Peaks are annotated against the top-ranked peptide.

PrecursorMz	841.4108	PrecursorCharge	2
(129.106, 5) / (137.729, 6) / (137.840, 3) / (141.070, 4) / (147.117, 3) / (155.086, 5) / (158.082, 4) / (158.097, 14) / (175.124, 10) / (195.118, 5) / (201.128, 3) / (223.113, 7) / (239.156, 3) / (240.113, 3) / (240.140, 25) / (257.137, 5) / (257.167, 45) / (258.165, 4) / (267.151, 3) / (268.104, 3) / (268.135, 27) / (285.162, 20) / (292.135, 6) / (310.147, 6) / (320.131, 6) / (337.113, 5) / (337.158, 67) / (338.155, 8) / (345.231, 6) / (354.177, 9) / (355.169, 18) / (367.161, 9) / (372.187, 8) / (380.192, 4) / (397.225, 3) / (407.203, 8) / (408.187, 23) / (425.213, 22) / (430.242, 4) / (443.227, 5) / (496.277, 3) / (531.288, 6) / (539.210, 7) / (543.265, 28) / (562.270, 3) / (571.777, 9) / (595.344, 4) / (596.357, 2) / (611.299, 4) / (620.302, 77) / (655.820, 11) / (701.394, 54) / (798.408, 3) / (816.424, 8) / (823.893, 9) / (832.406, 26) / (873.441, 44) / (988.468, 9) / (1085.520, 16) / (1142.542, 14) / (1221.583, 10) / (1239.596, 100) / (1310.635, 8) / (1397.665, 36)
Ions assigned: 531.288 is y5; 701.394 is y7; 816.424 is y8; 873.441 is y9; 988.468 is y10; 1085.520 is y11; 543.265 is y11²⁺; 1142.542 is y12; 571.777 is y12²⁺; 1239.596 is y13; 620.302 is y13²⁺; 1310.635 is y14; 655.820 is y14²⁺; 1397.665 is y15; 372.187 is b3; 443.227 is b4; 798.408 is y8-H2O; 1221.583 is y13-H2O; 611.299 is y13-H2O²⁺; 354.177 is b3-H2O; 425.213 is b4-H2O; 832.406 is precursor-H2O²⁺; 367.161 is int(PGPD); 539.210 is int(PGPDGD)
Top hit: (+57.02)-QVSAPGPDGDGLGEAVR
Conf.: 0.60
Competing matches: anything else, 0.40
Neutral mass: 1680.807 Da

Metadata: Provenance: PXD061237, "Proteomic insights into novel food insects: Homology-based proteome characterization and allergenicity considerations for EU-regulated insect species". Sample details: material: dried whole insect powder. The proteins underwent trypsin digestion. The instrument in this experiment was Q Exactive HF.